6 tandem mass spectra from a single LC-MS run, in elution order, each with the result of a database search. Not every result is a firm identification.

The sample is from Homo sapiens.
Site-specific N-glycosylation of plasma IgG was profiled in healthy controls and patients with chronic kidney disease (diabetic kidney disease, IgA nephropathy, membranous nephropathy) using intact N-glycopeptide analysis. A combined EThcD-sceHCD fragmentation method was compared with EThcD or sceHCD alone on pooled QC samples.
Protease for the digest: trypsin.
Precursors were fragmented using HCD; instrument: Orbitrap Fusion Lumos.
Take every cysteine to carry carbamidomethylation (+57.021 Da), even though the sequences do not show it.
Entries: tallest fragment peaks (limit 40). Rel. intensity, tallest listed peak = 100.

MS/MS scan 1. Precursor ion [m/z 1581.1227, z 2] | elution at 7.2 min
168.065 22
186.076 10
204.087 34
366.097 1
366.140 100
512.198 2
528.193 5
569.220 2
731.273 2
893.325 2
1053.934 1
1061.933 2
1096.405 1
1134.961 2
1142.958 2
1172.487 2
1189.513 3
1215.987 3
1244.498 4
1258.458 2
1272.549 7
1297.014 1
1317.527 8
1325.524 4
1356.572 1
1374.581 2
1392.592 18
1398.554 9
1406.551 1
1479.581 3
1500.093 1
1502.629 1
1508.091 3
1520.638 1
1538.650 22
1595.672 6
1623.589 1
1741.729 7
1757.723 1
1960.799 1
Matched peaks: -
Proposed peptides: none found

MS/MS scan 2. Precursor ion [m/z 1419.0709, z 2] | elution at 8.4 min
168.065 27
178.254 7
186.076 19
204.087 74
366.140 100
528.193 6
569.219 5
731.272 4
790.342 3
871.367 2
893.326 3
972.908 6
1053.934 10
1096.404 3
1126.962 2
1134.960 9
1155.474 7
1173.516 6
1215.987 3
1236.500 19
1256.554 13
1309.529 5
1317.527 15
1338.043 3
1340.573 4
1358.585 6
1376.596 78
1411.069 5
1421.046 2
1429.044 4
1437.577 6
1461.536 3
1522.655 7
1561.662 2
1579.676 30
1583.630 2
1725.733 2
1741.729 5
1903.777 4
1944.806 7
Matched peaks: -
Proposed peptides: unidentified

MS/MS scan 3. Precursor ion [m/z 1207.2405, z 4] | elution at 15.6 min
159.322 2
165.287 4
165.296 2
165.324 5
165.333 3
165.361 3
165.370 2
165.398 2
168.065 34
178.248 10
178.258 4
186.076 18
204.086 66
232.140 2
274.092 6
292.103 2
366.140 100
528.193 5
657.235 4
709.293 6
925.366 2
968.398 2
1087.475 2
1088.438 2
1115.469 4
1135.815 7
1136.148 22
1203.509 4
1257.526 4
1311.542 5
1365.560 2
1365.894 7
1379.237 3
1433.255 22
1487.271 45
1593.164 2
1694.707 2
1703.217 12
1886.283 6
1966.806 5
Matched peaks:
m/z 232.140: y2 +GR
m/z 709.293: y6
m/z 925.366: y8 +TD
m/z 1088.438: y9 +Y
m/z 968.398: b10
m/z 1115.469: b11 +F
m/z 1257.526: y20-H2O++
m/z 1087.475: a11
m/z 168.065: HexNAc-2H2O
m/z 186.076: HexNAc-H2O
m/z 204.086: HexNAc
m/z 366.140: HexHexNAc
m/z 528.193: Hex2HexNAc
m/z 1135.815: Y1+++
m/z 1203.509: Y2+++
m/z 1311.542: Y4+++
m/z 1365.560: Y5+++
m/z 1703.217: Y1++
m/z 1966.806: Y4++
m/z 1136.148: Y1+++ 13C
m/z 1365.894: Y5+++ 13C
Proposed peptides:
1. GGNSNGALCHFPFLYNNHNYTDCTSEGR carrying about 1623 Da of N-glycan of unsettled composition, taking the precursor as the M+1 isotope peak - 90%

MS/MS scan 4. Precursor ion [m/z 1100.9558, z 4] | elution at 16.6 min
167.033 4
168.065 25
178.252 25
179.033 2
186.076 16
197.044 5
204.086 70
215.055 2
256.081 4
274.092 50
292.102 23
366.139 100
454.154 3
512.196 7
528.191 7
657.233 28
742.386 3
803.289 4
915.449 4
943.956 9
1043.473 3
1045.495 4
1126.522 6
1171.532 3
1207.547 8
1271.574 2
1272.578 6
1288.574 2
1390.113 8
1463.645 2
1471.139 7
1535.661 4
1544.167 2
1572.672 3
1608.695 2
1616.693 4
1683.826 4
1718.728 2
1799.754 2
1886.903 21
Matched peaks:
m/z 742.386: y5
m/z 1043.473: y8 +GED
m/z 1171.532: y9 +Q
m/z 1272.578: y10 +T
m/z 168.065: HexNAc-2H2O
m/z 186.076: HexNAc-H2O
m/z 204.086: HexNAc
m/z 274.092: NeuAc-H2O
m/z 292.102: NeuAc
m/z 366.139: HexHexNAc
m/z 512.196: HexHexNAcFuc
m/z 528.191: Hex2HexNAc
m/z 657.233: HexHexNAcNeuAc
m/z 943.956: Y1++
m/z 1045.495: Y2++
m/z 1126.522: Y3++
m/z 1207.547: Y4++
m/z 1288.574: Y5++
m/z 1683.826: Y0
m/z 1886.903: Y1
Proposed peptides:
1. LAN(+2715.96)LTQGEDQYYLR picked at isotope +1 - 90%

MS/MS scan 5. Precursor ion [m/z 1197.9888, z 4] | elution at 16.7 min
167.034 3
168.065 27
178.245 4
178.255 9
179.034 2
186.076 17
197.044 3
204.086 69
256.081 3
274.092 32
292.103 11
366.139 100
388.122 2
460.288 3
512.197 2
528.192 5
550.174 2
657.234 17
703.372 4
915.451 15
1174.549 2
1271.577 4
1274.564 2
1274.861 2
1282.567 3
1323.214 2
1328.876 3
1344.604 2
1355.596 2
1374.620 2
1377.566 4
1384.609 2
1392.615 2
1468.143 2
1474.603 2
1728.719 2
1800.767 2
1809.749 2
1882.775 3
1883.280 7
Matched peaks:
m/z 460.288: y4
m/z 703.372: y6 +QD
m/z 915.451: y8 +PD
m/z 1174.549: y10 +CV
m/z 1392.615: y12 +SM
m/z 1374.620: y12-H2O
m/z 168.065: HexNAc-2H2O
m/z 186.076: HexNAc-H2O
m/z 204.086: HexNAc
m/z 274.092: NeuAc-H2O
m/z 292.103: NeuAc
m/z 366.139: HexHexNAc
m/z 512.197: HexHexNAcFuc
m/z 528.192: Hex2HexNAc
m/z 657.234: HexHexNAcNeuAc
m/z 1271.577: Y1++
m/z 1344.604: Y1+Fuc++
Proposed peptides:
1. GLTFQQNASSMCVPDQDTAIR, glycosylated (about 2450 Da of glycan, composition uncertain) - 90%

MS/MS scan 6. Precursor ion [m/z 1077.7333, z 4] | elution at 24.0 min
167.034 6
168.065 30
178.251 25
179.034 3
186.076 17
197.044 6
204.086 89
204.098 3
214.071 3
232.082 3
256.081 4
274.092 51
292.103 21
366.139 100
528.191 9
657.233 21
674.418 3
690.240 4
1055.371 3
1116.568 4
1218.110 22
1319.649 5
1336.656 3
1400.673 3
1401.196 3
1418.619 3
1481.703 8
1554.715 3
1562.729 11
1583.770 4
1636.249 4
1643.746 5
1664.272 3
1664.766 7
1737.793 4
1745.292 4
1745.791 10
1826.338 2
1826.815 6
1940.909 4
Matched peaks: -
Proposed peptides: no peptide assigned